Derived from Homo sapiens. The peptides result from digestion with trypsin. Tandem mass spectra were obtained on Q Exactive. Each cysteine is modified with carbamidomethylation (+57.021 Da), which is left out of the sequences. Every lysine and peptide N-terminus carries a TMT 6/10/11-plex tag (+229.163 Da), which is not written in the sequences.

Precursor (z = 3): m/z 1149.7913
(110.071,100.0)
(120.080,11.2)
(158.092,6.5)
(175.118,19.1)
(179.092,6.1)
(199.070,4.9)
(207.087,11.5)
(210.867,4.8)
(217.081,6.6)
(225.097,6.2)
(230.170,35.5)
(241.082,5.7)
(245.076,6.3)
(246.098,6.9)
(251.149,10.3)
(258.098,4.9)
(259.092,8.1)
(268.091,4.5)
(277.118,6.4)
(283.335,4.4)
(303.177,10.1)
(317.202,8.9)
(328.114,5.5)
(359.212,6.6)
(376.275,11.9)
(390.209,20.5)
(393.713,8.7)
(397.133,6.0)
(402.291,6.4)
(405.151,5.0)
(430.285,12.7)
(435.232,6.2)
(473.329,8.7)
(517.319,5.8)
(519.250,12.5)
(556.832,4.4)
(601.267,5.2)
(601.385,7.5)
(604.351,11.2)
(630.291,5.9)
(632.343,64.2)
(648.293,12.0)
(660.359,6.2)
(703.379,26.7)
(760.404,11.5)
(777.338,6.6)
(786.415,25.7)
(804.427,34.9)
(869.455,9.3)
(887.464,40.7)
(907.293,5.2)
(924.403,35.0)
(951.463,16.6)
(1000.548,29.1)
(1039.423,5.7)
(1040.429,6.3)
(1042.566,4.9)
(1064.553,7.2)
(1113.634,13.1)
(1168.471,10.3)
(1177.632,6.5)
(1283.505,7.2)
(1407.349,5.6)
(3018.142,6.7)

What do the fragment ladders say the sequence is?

Precursor: m/z 1149.7913; charge: 3+; neutral mass: 3446.352 Da.

Start at 19.018 (water plus a proton) and follow the y series from the C-terminus:
y1 175.118: +156.100 = R
y(n) 303.177: +128.059 = a mass that would fit Q, or A + G
y(n) 390.209: +87.032 = S
y(n) 519.250: +129.041 = E
y(n) 648.293: +129.043 = E
y(n) 777.338: +129.045 = E
y(n) 924.403: +147.065 = F
y(n) 1039.423: +115.020 = D
y(n) 1168.471: +129.048 = E
y(n) 1283.505: +115.034 = D
Remainder from the last y ion to MH+: 2163.85 = an unassigned stretch

Here is the b series, read from the N-terminus and starting from a proton (1.007):
b1 317.202: +316.195 = S with the terminal +229.16
b2 430.285: +113.083 = L/I
b3 517.319: +87.034 = S
b4 632.343: +115.024 = D
b5 703.379: +71.036 = A
b6 804.427: +101.048 = T
b7 951.463: +147.036 = M(+15.99)
b8 1064.553: +113.090 = L/I
b9 1177.632: +113.079 = L/I

Joining the ladders at b 1177.632 and y 1283.505: 987.23 = an unassigned stretch

These steps get as far as SLSDATM(ox)LL[987.23]DEDFEEES[128.059]R, leaving the gaps open. Leu and Ile weigh the same, so both are written L.

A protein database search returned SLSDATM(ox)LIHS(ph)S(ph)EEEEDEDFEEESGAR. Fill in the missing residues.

987.23 Da is HS(ph)S(ph)EEEE, whose residues add up to 987.226.
128.059 Da is GA, whose residues add up to 128.059.
The peptide's calculated mass is 3446.347 Da.

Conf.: very strong
Assignments:
- imm H, 110.07
- imm F, 120.08
- y1-NH3, 158.09
- y1, 175.12
- internal ES-H2O, 199.07
- internal ES, 217.08
- whole tag, 230.17
- internal EE-H2O, 241.08
- internal ED, 245.08
- internal IH, 251.15
- internal EE, 259.09
- internal FE, 277.12
- y3, 303.18
- b1, 317.20
- y4, 390.21
- a2, 402.29
- b2, 430.29
- b3, 517.32
- y5, 519.25
- a4, 604.35
- b4, 632.34
- y6, 648.29
- b5, 703.38
- y7, 777.34
- b6-H2O, 786.42
- b6, 804.43
- b7-CH4SO, 887.46
- y8, 924.40
- b7, 951.46
- b8-CH4SO, 1000.55
- y9, 1039.42
- y9 iso1, 1040.43
- b8, 1064.55
- b9-CH4SO, 1113.63
- y10, 1168.47
- b9, 1177.63
- y11, 1283.51